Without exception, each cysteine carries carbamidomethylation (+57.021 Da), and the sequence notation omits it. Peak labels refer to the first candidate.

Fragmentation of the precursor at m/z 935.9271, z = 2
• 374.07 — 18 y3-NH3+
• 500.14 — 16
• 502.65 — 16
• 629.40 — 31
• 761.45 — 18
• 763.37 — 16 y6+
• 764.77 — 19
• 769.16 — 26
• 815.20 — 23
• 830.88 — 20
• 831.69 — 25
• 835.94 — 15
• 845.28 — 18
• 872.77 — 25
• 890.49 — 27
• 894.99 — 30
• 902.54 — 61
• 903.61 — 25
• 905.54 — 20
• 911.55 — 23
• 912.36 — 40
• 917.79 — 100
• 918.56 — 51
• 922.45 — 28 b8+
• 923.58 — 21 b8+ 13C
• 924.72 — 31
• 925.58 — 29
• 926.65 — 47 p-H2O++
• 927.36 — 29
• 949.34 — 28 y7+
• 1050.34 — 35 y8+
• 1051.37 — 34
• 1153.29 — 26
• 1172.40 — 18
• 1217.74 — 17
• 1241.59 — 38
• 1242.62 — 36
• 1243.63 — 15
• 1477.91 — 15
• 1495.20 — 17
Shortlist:
1) YETLSNLTWEQDSER - good
Modified residues: none
Calculated monoisotopic mass: 1869.8381 Da
Mass error: +0.8 ppm
Measured neutral mass: 1869.840 Da
Residues whose order the peaks leave open: Y1-L7, E10-R15

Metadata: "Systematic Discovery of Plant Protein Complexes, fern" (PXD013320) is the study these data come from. This one is from Ceratopteris richardii. Sample conditions: run type: fraction series; material: frond extract; extract: native extract, size exclusion chromatography. Digestion was done with trypsin. Which instrument? Orbitrap Fusion. Low-resolution MS/MS; allow 0.5 m/z on fragment masses.